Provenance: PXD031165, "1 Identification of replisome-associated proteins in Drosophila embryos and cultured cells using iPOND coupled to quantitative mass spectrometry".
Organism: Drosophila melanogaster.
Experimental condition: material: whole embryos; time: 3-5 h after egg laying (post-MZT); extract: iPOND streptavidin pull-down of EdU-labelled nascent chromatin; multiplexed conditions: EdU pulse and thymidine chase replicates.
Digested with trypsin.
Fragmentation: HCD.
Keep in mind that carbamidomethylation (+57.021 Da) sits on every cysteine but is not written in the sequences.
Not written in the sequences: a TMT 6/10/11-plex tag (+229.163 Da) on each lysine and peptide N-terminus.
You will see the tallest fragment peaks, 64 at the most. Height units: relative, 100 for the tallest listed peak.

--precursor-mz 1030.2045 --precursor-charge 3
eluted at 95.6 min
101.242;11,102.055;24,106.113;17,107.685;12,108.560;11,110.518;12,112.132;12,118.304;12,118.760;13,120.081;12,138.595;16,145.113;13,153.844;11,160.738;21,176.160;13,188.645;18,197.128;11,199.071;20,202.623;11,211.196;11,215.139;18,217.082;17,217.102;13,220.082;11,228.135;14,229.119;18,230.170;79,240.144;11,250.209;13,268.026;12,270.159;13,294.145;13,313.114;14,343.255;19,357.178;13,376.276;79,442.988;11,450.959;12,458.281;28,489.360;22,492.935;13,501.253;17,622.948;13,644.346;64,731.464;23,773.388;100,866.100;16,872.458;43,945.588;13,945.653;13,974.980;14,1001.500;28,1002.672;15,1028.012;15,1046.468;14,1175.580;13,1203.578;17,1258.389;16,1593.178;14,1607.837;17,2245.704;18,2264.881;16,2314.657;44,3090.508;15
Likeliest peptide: LDADEVESNLLENLDEDTLNQIK [90%]
Formula: C126[13C]8H220N30[15N]2O50; Precursor error: +1.7 ppm; Bonds covered: 10 of 22; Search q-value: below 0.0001; Protein match: Borealin (borr, Q9VLD6); Taxon: Drosophila melanogaster
Interpreted peaks: E immonium at 102.055, cleaved tag at 230.170, b1 at 343.255, int(LEN) at 357.178, y1 at 376.276, b2 at 458.281, y2 at 489.360, b4 at 644.346, y4 at 731.464, b5 at 773.388, b6 at 872.458, y6 at 945.588, b7 at 1001.500